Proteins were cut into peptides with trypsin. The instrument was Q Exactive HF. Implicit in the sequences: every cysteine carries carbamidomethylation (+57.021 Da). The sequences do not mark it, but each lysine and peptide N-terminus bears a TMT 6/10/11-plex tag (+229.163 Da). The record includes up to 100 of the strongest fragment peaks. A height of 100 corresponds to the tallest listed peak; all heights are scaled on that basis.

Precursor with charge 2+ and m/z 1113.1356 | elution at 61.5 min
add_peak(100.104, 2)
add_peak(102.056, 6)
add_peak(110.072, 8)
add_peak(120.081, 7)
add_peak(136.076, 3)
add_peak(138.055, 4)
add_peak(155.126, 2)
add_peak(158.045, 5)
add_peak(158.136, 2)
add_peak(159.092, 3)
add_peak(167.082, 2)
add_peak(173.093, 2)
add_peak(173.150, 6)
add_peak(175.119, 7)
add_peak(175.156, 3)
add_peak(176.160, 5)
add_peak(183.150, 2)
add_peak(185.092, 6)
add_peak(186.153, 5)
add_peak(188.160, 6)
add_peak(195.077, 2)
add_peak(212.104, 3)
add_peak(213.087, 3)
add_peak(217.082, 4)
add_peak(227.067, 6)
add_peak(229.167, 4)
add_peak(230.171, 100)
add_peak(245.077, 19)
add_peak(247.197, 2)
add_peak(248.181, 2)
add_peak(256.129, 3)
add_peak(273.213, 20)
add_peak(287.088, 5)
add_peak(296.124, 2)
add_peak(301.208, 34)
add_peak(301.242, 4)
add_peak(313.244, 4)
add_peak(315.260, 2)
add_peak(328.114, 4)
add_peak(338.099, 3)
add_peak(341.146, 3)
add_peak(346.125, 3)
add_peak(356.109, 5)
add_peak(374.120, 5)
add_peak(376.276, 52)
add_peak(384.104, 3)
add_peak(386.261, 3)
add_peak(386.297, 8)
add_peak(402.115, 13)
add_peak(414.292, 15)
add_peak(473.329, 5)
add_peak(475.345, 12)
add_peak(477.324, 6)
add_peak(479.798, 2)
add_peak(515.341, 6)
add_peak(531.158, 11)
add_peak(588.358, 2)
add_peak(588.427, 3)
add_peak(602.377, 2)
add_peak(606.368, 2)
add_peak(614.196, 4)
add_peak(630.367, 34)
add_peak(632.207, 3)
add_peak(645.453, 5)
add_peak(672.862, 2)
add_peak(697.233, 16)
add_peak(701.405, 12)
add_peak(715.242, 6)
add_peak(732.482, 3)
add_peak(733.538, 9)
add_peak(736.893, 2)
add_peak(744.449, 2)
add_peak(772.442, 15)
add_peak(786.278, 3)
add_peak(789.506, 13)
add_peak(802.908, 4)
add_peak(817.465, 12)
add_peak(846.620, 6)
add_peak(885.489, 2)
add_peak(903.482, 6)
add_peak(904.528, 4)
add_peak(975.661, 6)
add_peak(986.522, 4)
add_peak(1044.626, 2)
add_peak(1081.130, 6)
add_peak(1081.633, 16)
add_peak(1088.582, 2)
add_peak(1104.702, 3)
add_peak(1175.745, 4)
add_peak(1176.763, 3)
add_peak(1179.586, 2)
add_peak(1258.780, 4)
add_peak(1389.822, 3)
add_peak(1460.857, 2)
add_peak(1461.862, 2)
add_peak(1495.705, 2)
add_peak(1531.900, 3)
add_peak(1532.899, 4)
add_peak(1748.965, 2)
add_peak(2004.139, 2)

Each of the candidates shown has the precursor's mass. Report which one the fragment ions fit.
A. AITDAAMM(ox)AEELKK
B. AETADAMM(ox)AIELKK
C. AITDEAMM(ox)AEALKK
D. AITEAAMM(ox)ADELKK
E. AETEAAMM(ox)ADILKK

(A)

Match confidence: 0.95
Peak labels: {"y1": 376.276, "y2": 733.538, "y3": 846.620, "y4": 975.661, "y5": 1104.702, "y6": 1175.745, "b1": 301.208, "b2": 414.292, "b3": 515.341, "b4": 630.367, "b5": 701.405, "b6": 772.442, "b7": 903.482, "y7-64": 1258.780, "y8-64": 1389.822, "y9-64": 1460.857, "y10-64": 1531.900, "b8-64": 986.522, "a1": 273.213, "a2": 386.297, "a6": 744.449, "parent-64(2+)": 1081.130, "imm E": 102.056, "intact tag": 230.171, "parent-64(2+) iso1": 1081.633, "y9-64 iso1": 1461.862, "y10-64 iso1": 1532.899}